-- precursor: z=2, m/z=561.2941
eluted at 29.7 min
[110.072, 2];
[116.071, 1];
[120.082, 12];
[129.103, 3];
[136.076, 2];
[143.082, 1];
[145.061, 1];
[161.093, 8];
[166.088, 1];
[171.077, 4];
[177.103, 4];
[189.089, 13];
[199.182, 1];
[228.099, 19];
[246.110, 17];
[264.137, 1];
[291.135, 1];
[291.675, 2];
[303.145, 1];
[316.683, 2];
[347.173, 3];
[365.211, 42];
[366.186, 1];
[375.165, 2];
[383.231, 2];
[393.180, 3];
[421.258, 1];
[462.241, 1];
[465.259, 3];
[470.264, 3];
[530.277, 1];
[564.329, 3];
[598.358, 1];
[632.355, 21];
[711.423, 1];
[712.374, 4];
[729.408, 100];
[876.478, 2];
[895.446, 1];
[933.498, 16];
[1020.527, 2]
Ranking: {"TSGFPPNRVF": 0.99}
Modifications: none | Chemical formula: C52H76N14O14 | Calculated mass: 1120.5665 Da | Precursor error: +6.3 ppm | Share of listed intensity explained: 89% | Bond coverage: 7 of 9 | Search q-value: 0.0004 | Protein match: Malate dehydrogenase (mdh, A0A1M6BJ77) | Residues: 133-142 | Residues the ladder does not order: P6-N7, R8-V9
Ions assigned:
- immonium F, 120.082
- int(SG), 145.061
- a2+, 161.093
- y1+, 166.088
- b2-H2O+, 171.077
- b2+, 189.089
- b3-H2O+, 228.099
- b3+, 246.110
- y5++, 316.683
- y6++, 365.211
- b4-H2O+, 375.165
- b4+, 393.180
- y3+, 421.258
- int(PPNR), 465.259
- int(PPNRV), 564.329
- y5+, 632.355
- y6-NH3+, 712.374
- y6+, 729.408
- y7+, 876.478
- y8+, 933.498
- y9+, 1020.527

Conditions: Sample organism: Desulfofundulus sp. TPOSR. Experimental condition: strain: TPOSR (DSM 110707); genome: GCF_011393055.1; material: cells; treatment: methanol (20 mM) as electron donor; time: mid-exponential phase. Proteolysis: trypsin. Data were collected with HCD fragmentation on Orbitrap Exploris 480.